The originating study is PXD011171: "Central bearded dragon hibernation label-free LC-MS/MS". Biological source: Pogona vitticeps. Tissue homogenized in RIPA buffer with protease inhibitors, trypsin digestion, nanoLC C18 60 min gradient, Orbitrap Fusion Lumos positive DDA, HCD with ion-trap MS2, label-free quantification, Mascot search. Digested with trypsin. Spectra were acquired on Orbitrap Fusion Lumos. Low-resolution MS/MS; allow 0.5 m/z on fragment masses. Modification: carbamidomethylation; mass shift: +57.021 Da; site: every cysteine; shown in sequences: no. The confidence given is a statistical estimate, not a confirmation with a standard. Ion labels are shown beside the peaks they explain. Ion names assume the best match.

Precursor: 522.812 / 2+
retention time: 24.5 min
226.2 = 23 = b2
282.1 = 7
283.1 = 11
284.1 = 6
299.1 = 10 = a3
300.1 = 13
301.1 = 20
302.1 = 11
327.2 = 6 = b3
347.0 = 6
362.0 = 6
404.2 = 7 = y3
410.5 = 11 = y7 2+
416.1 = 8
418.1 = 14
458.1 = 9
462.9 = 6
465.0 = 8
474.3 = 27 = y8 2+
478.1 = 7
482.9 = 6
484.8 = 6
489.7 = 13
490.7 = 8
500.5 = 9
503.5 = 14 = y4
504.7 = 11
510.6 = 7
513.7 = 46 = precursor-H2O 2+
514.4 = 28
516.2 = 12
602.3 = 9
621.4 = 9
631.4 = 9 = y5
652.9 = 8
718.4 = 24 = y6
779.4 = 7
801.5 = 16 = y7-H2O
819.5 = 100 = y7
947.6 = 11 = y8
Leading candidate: PKTSKVTQR
Confidence: almost certain
Calculated mass: 1043.6087 Da
Bonds covered: 6 of 8
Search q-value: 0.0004
From protein: Transporter (SLC6A17, A0A6J0V526)
Species: Pogona vitticeps